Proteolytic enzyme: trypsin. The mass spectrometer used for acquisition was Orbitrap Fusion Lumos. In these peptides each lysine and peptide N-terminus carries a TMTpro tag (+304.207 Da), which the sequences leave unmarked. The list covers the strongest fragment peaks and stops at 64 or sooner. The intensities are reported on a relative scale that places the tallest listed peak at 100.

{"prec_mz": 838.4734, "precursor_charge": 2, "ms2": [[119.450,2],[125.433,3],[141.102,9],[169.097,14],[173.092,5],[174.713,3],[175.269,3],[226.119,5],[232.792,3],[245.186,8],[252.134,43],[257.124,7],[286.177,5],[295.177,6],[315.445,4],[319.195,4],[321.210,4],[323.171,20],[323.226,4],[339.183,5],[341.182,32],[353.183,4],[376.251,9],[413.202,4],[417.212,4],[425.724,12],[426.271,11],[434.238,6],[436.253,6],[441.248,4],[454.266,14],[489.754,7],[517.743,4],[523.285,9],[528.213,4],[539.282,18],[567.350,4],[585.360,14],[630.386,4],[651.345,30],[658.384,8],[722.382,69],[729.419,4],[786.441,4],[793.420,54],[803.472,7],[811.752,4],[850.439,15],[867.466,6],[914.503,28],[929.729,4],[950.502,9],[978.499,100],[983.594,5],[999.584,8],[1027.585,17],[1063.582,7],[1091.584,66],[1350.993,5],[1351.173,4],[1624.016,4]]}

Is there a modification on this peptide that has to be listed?
Yes, the peptide is modified: oxidation on M2.

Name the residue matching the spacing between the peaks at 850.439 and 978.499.
That is a gap of 128.060, so it matches glutamine (Q) (residue mass 128.059).

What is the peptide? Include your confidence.
AM(ox)QAAGQIPATALL [99%]

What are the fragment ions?
* 245.19 = y2 +LL
* 585.36 = y6
* 376.25 = b1 +A
* 523.29 = b2 +M(ox)
* 651.35 = b3 +Q
* 722.38 = b4 +A
* 793.42 = b5 +A
* 850.44 = b6 +G
* 978.50 = b7 +Q
* 1091.58 = b8 +I
* 567.35 = y6-H2O
* 658.38 = b4-CH4SO
* 729.42 = b5-CH4SO
* 786.44 = b6-CH4SO
* 914.50 = b7-CH4SO
* 1027.59 = b8-CH4SO
* 950.50 = a7
* 1063.58 = a8
* 141.10 = internal-PA-CO
* 169.10 = internal-PA
* 173.09 = internal-AT
* 257.12 = internal-AGQ
* 286.18 = internal-TAL
* 341.18 = internal-PATA
* 454.27 = internal-PATAL